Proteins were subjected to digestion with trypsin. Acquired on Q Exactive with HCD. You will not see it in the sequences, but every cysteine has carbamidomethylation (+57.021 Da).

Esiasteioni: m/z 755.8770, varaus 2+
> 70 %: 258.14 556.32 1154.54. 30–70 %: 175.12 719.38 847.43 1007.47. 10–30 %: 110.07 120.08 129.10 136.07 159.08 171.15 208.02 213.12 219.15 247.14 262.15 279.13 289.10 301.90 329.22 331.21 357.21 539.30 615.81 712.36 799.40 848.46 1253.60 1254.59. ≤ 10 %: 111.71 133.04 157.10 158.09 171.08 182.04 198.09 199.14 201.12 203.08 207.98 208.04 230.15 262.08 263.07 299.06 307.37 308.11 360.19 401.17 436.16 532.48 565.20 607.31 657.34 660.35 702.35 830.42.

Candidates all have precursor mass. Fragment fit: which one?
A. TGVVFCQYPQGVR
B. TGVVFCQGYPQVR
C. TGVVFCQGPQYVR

The answer is TGVVFCQYPQGVR, option A.

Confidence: secure, 99%
Marked peaks:
* 258.14 = b3
* 1154.54 = y9
* 556.32 = y5
* 1007.47 = y8
* 175.12 = y1
* 719.38 = y6
* 847.43 = y7
* 159.08 = b2
* 120.08 = Imm-F
* 1253.60 = y10
* 136.07 = Imm-Y
* 129.10 = GV-CO internal
* 329.22 = a4
* 539.30 = y5-NH3
* 219.15 = VF-CO internal
* 331.21 = y3
* 289.10 = CQ internal
* 171.15 = VV-CO internal
* 247.14 = VF internal
* 357.21 = b4
* 308.11 = FC internal
* 199.14 = VV internal
* 230.15 = a3
* 133.04 = Imm-C(cam)
* 702.35 = y6-NH3
* 157.10 = GV internal
* 158.09 = y1-NH3